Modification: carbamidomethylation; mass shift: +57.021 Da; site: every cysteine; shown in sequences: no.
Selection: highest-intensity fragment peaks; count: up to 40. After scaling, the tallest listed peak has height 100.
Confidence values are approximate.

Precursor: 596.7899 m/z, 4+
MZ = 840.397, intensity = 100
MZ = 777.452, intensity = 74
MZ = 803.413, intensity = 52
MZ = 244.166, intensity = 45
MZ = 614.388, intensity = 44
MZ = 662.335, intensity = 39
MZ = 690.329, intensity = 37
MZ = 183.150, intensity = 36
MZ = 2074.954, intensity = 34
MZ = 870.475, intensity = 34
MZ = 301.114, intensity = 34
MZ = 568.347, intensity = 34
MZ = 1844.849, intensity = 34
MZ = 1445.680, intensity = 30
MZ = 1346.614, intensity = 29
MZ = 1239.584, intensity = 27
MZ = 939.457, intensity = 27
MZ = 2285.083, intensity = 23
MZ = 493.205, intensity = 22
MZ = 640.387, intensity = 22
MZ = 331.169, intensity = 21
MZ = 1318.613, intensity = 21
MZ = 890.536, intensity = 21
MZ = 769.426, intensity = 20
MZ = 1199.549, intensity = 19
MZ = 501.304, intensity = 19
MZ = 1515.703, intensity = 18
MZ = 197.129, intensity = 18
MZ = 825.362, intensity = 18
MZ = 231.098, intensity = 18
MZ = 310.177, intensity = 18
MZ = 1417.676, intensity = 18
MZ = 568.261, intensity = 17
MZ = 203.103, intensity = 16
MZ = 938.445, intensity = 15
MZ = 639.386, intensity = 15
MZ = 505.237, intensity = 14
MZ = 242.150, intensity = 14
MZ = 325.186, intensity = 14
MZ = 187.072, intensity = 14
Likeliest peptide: VPITETDIEFYHVPTHGDASR - strong, 90%
Modified residues: none
Calculated mass: 2383.1444 Da
Precursor error: -5.8 ppm
Matched intensity: 29%
Bonds covered: 9 of 20
Observed mass: 2383.130 Da
Order taken from the database: T4-E5, T6-I8, E9-F10, Y11-H12, P14-H16, G17-R21
Labelled peaks: 197.129 b2, 505.237 y5, 840.397 y8, 939.457 y9, 1239.584 y11, 1445.680 b12, 1515.703 y13, 1844.849 y16, 2074.954 y18, 2285.083 y20

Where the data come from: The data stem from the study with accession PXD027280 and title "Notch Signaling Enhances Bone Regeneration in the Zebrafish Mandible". The sample derives from Danio rerio. Experimental condition: material: regenerating mandible tissue. The digestion used trypsin. Acquisition instrument: Q Exactive HF. Where isotope peaks gave a fragment's charge, it was converted to its singly charged m/z.